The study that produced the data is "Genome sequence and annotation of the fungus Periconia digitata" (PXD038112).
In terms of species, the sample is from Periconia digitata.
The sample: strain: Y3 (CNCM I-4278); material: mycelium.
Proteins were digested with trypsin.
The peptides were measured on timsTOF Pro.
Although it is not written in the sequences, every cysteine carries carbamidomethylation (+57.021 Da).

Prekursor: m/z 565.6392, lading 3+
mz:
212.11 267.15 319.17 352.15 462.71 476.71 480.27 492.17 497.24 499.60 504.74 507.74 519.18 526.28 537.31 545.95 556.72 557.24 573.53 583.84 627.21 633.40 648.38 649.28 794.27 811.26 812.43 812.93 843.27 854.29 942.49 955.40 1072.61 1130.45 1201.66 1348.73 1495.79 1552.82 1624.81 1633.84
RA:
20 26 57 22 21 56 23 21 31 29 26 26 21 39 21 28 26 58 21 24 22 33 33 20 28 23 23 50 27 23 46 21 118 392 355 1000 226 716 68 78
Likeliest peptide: AAGFFEITPVRPSFR
Confidence: very likely, 90%
Modifications: none
Formula: C80H119N21O20
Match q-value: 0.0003
Source protein: Amino acid transporter transmembrane domain-containing protein (PDIGIT_LOCUS6372, A0A9W4XIM2)
Position in protein: 96-110
Stretches of unproven order: T8-R15
Annotated peaks:
480.27: y8++
537.31: internal-PVRPS
812.43: y14++
1072.61: y9
1201.66: y10
1348.73: y11
1495.79: y12
1552.82: y13